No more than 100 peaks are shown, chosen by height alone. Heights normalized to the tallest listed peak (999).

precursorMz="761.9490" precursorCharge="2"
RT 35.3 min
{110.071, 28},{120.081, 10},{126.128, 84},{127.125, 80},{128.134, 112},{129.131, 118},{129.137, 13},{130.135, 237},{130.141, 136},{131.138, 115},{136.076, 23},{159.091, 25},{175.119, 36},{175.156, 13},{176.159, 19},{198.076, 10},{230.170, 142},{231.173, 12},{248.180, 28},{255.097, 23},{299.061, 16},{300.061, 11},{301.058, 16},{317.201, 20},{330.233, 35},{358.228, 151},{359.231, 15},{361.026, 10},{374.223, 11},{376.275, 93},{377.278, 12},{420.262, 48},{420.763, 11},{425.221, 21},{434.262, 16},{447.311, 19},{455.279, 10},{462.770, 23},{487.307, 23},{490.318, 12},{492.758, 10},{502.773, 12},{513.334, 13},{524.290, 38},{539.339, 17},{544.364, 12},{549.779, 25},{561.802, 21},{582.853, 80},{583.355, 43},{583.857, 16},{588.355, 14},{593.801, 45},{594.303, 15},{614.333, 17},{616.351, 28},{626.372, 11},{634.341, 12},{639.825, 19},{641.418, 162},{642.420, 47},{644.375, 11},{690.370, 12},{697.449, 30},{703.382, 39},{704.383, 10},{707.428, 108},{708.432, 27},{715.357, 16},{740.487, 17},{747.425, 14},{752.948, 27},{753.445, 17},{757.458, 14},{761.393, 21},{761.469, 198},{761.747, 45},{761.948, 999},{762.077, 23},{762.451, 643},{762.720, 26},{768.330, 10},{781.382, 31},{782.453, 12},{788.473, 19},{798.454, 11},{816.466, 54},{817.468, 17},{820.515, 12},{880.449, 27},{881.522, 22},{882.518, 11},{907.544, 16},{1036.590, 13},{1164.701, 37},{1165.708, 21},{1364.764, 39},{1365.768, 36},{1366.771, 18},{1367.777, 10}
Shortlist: {"(+229.16)-SGLESLPAYK(+229.16)": "very strong"}
PTMs: a TMT 6/10/11-plex tag on the N-terminus and a TMT 6/10/11-plex tag on K10
Chemical formula: C64[13C]8H117N13[15N]2O20
Monoisotopic mass: 1521.8808 Da
Assigned peaks: 126.13 = reporter | 127.13 = reporter | 128.13 = reporter | 129.13 = reporter | 129.14 = reporter | 130.14 = reporter | 130.14 = reporter | 131.14 = reporter | 136.08 = imm. Y | 230.17 = tag ion | 231.17 = tag ion iso1 | 317.20 = b1 | 374.22 = b2 | 376.28 = y1 | 377.28 = y1 iso1 | 487.31 = b3 | 539.34 = y2 | 588.36 = a4 | 616.35 = b4 | 703.38 = b5 | 704.38 = b5 iso1 | 707.43 = y4 | 708.43 = y4 iso1 | 752.95 = precursor-H2O 2+ | 753.45 = precursor-H2O 2+ iso1 | 761.95 = precursor 2+ | 762.45 = precursor 2+ iso1 | 788.47 = a6 | 798.45 = b6-H2O | 816.47 = b6 | 817.47 = b6 iso1 | 820.52 = y5 | 907.54 = y6 | 1036.59 = y7
Probably mixed in: (+229.16)-QPPMVVPPAK(+229.16) [z=2] - 447.31 = y2 | 455.28 = b2 | 544.36 = y3 | 641.42 = y4 | 740.49 = y5 | 1164.70 = y9

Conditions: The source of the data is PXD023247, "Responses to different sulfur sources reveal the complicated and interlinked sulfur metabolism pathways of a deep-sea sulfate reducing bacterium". organism=Oceanidesulfovibrio marinus. Experimental condition: run type: fraction series; strain: CS1; material: cells. The peptides come from proteins digested with trypsin. The mass spectrometer used was Q Exactive Plus, with HCD as the fragmentation method.